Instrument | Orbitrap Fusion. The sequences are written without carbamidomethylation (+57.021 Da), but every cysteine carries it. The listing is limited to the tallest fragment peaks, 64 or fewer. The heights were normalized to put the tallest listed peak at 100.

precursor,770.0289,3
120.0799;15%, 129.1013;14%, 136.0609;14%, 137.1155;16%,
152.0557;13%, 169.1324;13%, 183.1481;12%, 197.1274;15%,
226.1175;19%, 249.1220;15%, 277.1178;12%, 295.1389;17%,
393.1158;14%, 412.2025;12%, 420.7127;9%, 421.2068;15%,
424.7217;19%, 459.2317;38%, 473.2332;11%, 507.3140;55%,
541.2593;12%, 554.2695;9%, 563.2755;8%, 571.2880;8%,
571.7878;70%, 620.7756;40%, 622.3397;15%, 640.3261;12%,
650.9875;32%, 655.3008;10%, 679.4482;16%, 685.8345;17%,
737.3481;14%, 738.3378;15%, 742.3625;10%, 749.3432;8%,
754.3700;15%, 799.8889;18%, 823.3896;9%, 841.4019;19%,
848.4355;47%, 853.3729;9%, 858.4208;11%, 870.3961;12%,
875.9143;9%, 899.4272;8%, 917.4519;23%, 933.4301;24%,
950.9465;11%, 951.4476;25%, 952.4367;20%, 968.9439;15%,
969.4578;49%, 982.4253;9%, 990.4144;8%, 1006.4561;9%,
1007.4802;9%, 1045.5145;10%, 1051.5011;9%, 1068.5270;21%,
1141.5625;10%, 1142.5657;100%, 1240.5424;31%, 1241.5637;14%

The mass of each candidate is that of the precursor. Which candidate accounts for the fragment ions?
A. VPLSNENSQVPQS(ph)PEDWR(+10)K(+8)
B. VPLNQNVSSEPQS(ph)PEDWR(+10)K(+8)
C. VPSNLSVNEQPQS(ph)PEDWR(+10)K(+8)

VPLSNENSQVPQS(ph)PEDWR(+10)K(+8), candidate A. Looking at matched b and y ions, we get 12 for A, 8 for B and 10 for C.

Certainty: very high, 98%
Peak labels:
1142.57,y9-H3PO4
571.79,y9-H3PO4 2+
507.31,y3
969.46,b9
848.44,y6
620.78,y9 2+
459.23,y7-H3PO4 2+
1240.54,y9
951.45,b9-H2O
917.45,y7-H3PO4
1068.53,b10
952.44,b9-NH3
226.12,internal PQ
424.72,y6 2+
841.40,b8
137.12,y1-H2O
622.34,y4
197.13,b2
754.37,b7
393.12,internal PQS(ph)
1241.56,y9 13C
169.13,a2
541.26,internal PLSNE
640.33,b6
950.95,y16-H3PO4 2+
655.30,internal PLSNEN
1045.51,y8-H3PO4
1051.50,b10-NH3
823.39,b8-H2O
1007.48,y17-H3PO4 2+